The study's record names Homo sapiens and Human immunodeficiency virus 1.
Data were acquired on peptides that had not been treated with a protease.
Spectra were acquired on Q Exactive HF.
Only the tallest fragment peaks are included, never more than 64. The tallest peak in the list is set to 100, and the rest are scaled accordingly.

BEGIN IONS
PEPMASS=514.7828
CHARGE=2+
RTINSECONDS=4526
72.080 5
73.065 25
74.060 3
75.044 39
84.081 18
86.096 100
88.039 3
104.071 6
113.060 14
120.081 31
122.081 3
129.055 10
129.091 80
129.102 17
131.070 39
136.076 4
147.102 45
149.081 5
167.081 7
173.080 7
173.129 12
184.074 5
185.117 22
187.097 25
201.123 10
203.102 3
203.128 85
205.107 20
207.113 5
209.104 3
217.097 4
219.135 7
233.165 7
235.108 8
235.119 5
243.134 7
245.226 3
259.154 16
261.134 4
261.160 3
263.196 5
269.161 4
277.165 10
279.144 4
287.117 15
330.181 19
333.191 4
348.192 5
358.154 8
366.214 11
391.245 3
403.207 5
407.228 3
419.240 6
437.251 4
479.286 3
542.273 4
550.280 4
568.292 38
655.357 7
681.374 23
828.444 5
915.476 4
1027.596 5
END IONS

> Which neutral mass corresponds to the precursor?
1027.551 Da; that is (m/z − 1.00728) times 2.

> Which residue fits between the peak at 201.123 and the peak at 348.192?
Here the gap is 147.069, a match for phenylalanine (F) with its residue mass of 147.068.

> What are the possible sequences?
1. ISFLPLAHM | confident, 99%

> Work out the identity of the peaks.
86.096 immonium L/I, 568.292 y5+, 120.081 immonium F, 681.374 y6+, 330.181 b3-H2O+, 287.117 y2+, 173.129 a2+, 201.123 b2+, 358.154 y3+, 419.240 int(PLAH), 348.192 b3+, 828.444 y7+, 915.476 y8+

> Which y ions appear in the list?
y2, y3, y5, y6, y7 and y8.